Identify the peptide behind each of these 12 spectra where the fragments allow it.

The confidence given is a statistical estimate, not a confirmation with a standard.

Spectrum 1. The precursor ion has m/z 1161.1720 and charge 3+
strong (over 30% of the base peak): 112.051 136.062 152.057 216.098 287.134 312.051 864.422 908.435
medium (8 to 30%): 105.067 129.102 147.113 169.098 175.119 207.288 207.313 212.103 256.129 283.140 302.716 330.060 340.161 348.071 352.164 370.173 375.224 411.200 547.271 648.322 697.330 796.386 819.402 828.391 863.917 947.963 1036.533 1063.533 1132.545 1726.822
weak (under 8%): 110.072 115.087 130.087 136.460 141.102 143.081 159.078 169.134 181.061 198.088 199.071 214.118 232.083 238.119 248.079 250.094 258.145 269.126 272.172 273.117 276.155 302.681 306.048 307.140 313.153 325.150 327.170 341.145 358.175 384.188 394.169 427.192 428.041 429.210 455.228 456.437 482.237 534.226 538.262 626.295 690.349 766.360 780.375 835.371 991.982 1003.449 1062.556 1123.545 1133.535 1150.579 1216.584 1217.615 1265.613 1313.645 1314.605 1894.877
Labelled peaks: -
Proposed peptides: unassigned

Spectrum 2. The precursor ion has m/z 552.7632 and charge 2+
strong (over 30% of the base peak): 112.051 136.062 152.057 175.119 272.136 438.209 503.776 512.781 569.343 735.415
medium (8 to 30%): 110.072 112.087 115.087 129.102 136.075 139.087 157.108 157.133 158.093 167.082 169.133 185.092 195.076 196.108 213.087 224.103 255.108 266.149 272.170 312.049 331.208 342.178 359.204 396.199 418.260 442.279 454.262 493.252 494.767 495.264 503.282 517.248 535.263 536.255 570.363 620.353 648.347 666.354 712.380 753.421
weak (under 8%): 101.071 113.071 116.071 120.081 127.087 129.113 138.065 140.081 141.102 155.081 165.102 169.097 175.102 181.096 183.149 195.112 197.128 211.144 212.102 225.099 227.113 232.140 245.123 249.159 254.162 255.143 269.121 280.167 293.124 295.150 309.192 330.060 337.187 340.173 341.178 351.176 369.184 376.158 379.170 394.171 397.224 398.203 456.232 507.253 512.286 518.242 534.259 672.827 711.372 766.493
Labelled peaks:
p-98^2+	503.776
y1	175.119
b2	272.136
y5	569.343
y7-98	735.415
b4-98	438.209
imm R-17	112.087
b5-98	535.263
y3-17	342.178
y3	359.204
b2-17	255.108
y1-17	158.093
y1-18	157.108
b6-98	648.347
b3-18	351.176
a1	129.113
y2-17	245.123
Proposed peptides:
* RDPS(ph)PLPSR (confidence 99%)
Calculated mass: 1103.5125 Da; Explained intensity: 40%; Bond coverage: 4 of 8

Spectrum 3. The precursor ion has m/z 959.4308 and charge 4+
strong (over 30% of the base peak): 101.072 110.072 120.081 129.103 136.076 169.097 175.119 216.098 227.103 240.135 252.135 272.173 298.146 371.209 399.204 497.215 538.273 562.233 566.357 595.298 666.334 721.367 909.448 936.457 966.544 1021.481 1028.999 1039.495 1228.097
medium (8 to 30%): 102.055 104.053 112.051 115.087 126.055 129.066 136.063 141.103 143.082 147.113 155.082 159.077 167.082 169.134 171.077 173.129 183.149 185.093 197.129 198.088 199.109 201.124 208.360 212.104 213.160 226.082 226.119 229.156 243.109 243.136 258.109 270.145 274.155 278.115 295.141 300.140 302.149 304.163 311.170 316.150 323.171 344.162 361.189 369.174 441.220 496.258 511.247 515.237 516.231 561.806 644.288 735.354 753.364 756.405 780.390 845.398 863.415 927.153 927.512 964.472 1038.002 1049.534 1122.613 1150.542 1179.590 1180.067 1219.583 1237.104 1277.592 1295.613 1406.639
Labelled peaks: -
Proposed peptides: no reliable match

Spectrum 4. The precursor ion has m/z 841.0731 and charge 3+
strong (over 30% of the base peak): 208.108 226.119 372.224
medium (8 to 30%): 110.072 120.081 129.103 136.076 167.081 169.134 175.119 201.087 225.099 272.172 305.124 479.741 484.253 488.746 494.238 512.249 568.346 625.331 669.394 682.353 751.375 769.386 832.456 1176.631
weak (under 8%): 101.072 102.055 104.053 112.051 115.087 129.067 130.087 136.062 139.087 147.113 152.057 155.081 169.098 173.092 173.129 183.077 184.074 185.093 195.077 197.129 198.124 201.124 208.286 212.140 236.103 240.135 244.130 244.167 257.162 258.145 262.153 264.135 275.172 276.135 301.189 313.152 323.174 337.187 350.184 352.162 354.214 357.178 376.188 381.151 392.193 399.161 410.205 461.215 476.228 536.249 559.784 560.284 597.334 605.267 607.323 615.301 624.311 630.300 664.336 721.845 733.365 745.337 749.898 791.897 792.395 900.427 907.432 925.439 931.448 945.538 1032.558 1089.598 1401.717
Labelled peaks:
y3	372.224
int PQ	226.119
imm H	110.072
y1-18	129.103
y5	568.346
b2	225.099
b6	625.331
b8	769.386
b5-18	494.238
b5	512.249
b8-18	751.375
y7	832.456
a5	484.253
b7	682.353
imm Y	136.076
y11	1176.631
y6	669.394
int PV-28	169.134
b6-18	607.323
y1	147.113
b10-98	925.439
int PQ-28	198.124
y2-17	258.145
y10	1089.598
y3-18	354.214
b13-98^2+	624.311
b8-18^2+	376.188
int PV	197.129
y2	275.172
y14^2+	749.898
b4	399.161
b4-18	381.151
int PQS	313.152
int SI	201.124
y2-18	257.162
y1-17	130.087
int PPQ	323.174
int SI-28	173.129
b7-18	664.336
imm Q	101.072
int PPQS	410.205
y8	945.538
a6	597.334
Proposed peptides:
* HSSSIIGSSS(ph)PPQSGSIYTPVPQK (confidence 80%)
* HSSSIIGSS(ph)SPPQSGSIYTPVPQK (confidence 15%)
Localization is not certain.

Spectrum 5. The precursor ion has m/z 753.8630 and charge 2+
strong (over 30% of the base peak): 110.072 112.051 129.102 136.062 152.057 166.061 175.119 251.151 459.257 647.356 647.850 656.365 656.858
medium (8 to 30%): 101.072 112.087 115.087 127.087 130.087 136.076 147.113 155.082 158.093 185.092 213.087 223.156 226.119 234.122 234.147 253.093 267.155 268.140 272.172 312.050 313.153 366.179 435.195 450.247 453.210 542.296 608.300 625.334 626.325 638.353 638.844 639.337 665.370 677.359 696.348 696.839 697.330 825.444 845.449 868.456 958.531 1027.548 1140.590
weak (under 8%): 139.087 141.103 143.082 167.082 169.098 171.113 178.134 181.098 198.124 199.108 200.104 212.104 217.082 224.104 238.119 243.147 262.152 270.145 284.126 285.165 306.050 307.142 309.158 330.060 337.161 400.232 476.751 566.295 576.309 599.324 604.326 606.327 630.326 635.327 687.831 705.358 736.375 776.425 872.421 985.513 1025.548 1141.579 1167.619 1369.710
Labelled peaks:
b2	251.151
y4	459.257
imm H	110.072
y1-18	129.102
b3	366.179
y1	147.113
y2	234.147
y12^2+	697.330
a2	223.156
y1-17	130.087
b4	453.210
imm Q	101.072
y5-98	542.296
b4-18	435.195
b5	566.295
Proposed peptides:
* IHDSITVTT(ph)PQSK (confidence 55%)
* IHDSIT(ph)VTTPQSK (confidence 35%)
* IHDSITVT(ph)TPQSK (confidence 10%)
Localization is not certain.

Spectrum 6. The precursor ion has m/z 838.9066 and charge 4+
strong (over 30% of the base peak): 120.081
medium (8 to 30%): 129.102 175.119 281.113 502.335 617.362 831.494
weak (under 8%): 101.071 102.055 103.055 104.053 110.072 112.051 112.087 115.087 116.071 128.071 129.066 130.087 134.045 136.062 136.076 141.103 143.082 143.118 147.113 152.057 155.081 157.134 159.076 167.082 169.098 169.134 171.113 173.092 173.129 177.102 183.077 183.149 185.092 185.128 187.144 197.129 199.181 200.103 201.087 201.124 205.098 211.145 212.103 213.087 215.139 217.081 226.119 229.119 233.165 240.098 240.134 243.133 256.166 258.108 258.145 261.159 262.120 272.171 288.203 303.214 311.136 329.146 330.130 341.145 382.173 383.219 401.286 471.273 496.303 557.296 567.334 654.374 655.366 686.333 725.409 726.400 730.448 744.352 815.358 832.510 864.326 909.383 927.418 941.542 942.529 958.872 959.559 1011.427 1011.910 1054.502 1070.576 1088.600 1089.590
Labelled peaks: -
Proposed peptides: none found

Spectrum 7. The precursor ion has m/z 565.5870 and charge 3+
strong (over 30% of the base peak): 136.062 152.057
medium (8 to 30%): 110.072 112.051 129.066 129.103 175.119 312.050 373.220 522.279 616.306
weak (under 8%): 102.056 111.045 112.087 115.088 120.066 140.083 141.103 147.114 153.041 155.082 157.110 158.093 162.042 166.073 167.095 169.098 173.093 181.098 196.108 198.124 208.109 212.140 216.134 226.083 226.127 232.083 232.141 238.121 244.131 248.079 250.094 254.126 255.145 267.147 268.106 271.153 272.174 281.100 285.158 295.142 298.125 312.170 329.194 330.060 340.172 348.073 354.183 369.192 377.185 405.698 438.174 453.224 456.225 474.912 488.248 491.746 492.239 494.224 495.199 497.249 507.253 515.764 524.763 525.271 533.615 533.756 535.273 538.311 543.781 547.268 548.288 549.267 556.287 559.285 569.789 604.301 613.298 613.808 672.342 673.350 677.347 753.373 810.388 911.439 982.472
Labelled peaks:
imm H	110.072
y6	616.306
y1	175.119
y3	373.220
y7^2+	377.185
y2-17	255.145
imm R-17	112.087
y9	911.439
y13^2+	613.298
y8	810.388
y1-18	157.110
y10	982.472
y12^2+	569.789
y2	272.174
y13-18^2+	604.301
y13^2+ 13C	613.808
y10^2+	491.746
y7	753.373
y9^2+	456.225
y5	559.285
int SGV	244.131
y8^2+	405.698
y1-17	158.093
y14^2+	677.347
y4	488.248
Proposed peptides:
* S(ph)SSKSGVATGHGADTPR (confidence 40%)
* SSS(ph)KSGVATGHGADTPR (confidence 30%)
* SS(ph)SKSGVATGHGADTPR (confidence 25%)
Localization is not certain.

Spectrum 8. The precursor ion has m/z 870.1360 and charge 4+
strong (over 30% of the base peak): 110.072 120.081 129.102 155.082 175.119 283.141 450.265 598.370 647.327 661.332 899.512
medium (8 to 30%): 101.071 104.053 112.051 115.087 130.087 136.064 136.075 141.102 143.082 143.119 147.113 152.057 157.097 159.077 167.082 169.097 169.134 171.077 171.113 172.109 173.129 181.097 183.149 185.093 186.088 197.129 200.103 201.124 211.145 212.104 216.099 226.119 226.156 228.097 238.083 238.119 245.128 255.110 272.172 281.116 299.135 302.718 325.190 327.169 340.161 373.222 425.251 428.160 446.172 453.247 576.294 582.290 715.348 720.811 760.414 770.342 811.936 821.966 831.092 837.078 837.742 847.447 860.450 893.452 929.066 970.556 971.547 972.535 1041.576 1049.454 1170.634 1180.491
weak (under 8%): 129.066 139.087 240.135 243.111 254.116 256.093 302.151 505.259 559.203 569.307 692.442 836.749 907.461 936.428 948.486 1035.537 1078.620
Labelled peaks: -
Proposed peptides: not identified

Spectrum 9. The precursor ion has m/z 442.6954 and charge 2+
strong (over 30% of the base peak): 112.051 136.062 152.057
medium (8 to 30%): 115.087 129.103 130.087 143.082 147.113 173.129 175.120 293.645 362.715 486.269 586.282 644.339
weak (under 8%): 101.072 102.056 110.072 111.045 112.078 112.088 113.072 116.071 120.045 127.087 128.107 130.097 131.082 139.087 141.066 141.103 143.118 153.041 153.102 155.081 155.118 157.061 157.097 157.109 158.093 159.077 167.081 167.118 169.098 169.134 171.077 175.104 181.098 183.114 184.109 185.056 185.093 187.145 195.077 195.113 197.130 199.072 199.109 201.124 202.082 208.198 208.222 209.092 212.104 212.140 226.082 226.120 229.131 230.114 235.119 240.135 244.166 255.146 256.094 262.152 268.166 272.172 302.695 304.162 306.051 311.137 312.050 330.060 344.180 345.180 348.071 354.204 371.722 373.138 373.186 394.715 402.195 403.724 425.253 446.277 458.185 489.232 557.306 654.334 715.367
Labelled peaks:
y1	175.120
a2	115.087
y6-98	644.339
y4-98	486.269
b2	143.082
y1-17	158.093
y5-98	557.306
imm R-17	112.088
y3-98	373.186
b3-18	212.104
imm E	102.056
y2	304.162
y1-18	157.109
b3	230.114
y7-98	715.367
Proposed peptides:
* AASAIS(ph)ER (confidence 99%)
Calculated mass: 883.3801 Da; Explained intensity: 23%; Bond coverage: 4 of 7

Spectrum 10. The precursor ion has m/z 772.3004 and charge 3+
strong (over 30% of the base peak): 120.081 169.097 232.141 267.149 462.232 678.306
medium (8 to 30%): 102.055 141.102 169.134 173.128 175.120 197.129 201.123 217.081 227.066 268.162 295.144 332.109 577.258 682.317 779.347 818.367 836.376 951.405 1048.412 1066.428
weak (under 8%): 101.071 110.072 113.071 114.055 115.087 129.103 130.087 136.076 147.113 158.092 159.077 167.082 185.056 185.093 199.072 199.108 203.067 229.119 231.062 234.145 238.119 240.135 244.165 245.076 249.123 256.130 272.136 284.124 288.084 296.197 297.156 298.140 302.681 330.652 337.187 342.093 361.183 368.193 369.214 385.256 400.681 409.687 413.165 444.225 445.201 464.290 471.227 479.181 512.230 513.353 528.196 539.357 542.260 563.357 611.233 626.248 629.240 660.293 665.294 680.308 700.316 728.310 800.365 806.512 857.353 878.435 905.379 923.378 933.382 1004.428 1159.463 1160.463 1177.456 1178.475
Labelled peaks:
imm F	120.081
a2	267.149
y4	462.232
y2	232.141
y6	678.306
y5	577.258
b2	295.144
int DL-28	201.123
y8	836.376
imm E	102.055
int TDD	332.109
int TD	217.081
y8-18	818.367
y9	951.405
y1	175.120
y7	779.347
y10-18	1048.412
int ED-18	227.066
y10	1066.428
y3	361.183
y1-17	158.092
a3	368.193
y9-18	933.382
int TD-18	199.072
y11-18	1177.456
b8-98	923.378
int DL	229.119
int DD	231.062
int GT	159.077
int DD-28	203.067
y6-18	660.293
int FTDD	479.181
b5	626.248
y6-18^2+	330.652
int FT	249.123
int ED	245.076
y8-18^2+	409.687
y4-17	445.201
int DDG	288.084
y4-18	444.225
y11-18 13C	1178.475
Proposed peptides:
* FFTDDLS(ph)DVEDDGTTDTEGR (confidence 95%)
Calculated mass: 2313.8798 Da; Explained intensity: 64%; Bond coverage: 12 of 19

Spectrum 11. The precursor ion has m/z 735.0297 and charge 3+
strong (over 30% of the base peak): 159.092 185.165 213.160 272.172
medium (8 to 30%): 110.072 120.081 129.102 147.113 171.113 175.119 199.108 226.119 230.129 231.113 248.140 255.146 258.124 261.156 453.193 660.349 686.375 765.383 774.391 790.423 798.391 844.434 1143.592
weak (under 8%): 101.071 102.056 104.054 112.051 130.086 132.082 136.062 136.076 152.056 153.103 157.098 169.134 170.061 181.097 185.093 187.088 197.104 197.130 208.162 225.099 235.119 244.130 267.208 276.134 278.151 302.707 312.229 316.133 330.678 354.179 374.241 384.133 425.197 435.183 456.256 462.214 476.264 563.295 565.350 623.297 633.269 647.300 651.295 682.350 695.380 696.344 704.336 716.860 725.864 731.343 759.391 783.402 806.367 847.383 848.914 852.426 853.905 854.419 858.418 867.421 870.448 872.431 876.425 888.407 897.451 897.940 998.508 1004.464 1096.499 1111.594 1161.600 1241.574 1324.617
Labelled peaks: -
Proposed peptides: not identified

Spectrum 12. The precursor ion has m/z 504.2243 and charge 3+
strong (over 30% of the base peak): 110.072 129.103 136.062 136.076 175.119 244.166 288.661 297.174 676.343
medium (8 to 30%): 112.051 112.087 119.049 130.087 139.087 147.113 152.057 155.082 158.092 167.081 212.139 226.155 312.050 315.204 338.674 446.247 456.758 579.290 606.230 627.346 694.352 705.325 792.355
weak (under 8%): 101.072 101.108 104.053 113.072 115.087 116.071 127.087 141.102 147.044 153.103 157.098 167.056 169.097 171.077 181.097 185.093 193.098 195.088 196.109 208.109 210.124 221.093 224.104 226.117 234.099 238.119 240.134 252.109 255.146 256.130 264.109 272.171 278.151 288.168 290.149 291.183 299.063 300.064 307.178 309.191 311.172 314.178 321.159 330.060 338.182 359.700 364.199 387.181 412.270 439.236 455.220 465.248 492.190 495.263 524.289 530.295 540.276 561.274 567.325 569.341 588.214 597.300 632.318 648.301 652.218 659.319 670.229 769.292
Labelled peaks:
y1-18	129.103
y2	244.166
y2-18	226.155
y1	147.113
b2-18	212.139
y7	705.325
y8	792.355
y3	315.204
y4	446.247
y1-17	130.087
y5	561.274
b7-98^2+	311.172
imm M	104.053
y6	648.301
b6-98	524.289
a1	101.108
Proposed peptides:
* KTGPAS(ph)PSGSDMAPK (confidence 90%)
* KT(ph)GPASPSGSDMAPK (confidence 5%)
Localization is not certain.
Calculated mass: 1509.6535 Da; Explained intensity: 22%; Bond coverage: 8 of 14

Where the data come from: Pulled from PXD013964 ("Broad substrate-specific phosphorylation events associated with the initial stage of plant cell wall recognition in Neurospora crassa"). Source organism: Neurospora crassa. Recorded on Q Exactive.